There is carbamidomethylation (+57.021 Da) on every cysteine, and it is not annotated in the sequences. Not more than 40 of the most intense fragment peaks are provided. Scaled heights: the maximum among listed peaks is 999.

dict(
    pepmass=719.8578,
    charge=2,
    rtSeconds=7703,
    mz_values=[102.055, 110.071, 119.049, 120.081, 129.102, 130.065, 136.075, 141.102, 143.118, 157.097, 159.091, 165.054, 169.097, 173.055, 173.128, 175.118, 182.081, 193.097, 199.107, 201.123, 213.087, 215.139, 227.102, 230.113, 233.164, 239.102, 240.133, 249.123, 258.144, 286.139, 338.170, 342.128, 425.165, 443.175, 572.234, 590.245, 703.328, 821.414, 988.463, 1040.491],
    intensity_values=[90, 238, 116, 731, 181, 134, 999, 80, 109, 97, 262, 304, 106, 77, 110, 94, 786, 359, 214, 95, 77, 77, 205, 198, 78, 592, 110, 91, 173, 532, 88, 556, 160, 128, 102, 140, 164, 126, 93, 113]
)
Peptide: DGLLPEDTFIVGY, 99%
Elemental formula: C67H99N13O22 | Share of listed intensity explained: 67% | Cleavage: one end was not made by the enzyme | Stretches of unproven order: D1-G2, P5-F9
Fragment ions:
- 102.055: immonium E
- 120.081: immonium F
- 129.102: VG-CO internal
- 136.075: immonium Y
- 157.097: VG internal
- 173.055: b(2)
- 182.081: y(1)
- 199.107: PE-CO internal
- 227.102: PE internal
- 239.102: y(2)
- 249.123: TF internal
- 258.144: a(3)
- 286.139: b(3)
- 338.170: y(3)
- 342.128: PED internal
- 443.175: PEDT internal
- 590.245: PEDTF internal
- 703.328: PEDTFI internal
- 988.463: b(9)
- 1040.491: y(9)

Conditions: Proteolysis: trypsin. Tandem mass spectra were obtained on Q Exactive by means of HCD fragmentation.